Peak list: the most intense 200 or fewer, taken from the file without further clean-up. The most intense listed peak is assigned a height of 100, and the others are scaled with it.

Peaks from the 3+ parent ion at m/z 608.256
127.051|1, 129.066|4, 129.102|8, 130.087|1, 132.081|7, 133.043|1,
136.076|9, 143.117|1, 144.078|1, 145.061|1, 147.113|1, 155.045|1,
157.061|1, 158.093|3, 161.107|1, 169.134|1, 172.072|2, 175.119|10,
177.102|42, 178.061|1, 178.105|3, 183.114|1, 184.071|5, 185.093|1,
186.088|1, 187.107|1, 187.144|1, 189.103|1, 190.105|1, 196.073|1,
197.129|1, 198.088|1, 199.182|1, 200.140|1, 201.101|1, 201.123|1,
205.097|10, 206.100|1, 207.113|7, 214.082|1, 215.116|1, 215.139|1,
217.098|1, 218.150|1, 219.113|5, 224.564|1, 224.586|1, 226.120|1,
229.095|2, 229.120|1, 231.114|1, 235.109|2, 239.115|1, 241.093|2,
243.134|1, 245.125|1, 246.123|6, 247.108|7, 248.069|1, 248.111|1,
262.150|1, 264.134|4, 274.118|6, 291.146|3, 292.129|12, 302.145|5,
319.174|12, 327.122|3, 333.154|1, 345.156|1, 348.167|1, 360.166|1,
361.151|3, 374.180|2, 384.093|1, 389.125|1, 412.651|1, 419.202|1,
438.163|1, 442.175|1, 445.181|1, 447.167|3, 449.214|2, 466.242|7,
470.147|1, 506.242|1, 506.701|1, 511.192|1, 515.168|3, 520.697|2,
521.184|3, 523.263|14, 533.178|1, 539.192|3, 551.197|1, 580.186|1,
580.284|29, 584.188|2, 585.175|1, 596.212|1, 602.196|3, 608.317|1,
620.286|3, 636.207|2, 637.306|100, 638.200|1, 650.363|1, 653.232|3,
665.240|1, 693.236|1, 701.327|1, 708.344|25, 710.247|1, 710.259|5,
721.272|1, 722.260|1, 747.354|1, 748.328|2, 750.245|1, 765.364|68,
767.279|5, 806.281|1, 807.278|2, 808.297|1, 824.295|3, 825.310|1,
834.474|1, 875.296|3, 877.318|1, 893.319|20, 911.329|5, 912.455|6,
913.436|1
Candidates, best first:
  [Carbamidomethyl]-FSSC[Carbamidomethyl]GGGGGSFGAGGGFGSR - 85%
Mods: carbamidomethylation on the N-terminus and carbamidomethylation on C4; Molecular formula: C75H107N25O27S; Intensity explained: 76%; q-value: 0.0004; Measured neutral mass: 1821.746 Da; Residues whose order the peaks leave open: S3-C4
Annotated peaks:
127.051: internal GS-H2O
129.066: internal GA
133.043: immonium C(cam)
145.061: internal GS
158.093: y1-NH3+
172.072: internal GGG
175.119: y1+
177.102: a1+
178.105: a1+ isotope
186.088: internal GAG
205.097: b1+
206.100: b1+ isotope
207.113: internal SF-CO
217.098: internal SF-H2O
229.095: internal GGGG
235.109: internal SF
245.125: y2-NH3+
248.069: internal SC[Carbamidomethyl]
262.150: y2+
264.134: a2+
274.118: b2-H2O+
292.129: b2+
302.145: y3-NH3+
319.174: y3+
333.154: internal FGAG
361.151: b3-H2O+
374.180: y9-H2O++
449.214: y4-NH3+
466.242: y4+
506.242: y5-NH3+
521.184: b4-H2O+
523.263: y5+
539.192: b4+
580.284: y6+
596.212: b5+
620.286: y7-NH3+
637.306: y7+
653.232: b6+
708.344: y8+
710.259: b7+
747.354: y9-H2O+
765.364: y9+
767.279: b8+
806.281: b9-H2O+
824.295: b9+
893.319: b10-H2O+
911.329: b10+

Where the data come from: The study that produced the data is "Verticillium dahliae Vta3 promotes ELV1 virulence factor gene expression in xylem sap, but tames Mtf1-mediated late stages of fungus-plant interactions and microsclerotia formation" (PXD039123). The sample was taken from Verticillium dahliae JR2. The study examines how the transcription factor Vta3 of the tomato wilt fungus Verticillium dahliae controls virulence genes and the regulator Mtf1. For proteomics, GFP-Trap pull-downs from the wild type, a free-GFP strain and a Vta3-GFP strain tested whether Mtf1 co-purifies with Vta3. The sample: strain: JR2; material: mycelium; medium: potato dextrose medium; time: 5 days growth; extract: GFP-Trap pull-down eluate. Cleavage enzyme: trypsin. What were the spectra measured on? Q Exactive HF. Charge deconvolution was applied to those fragments whose charge was readable.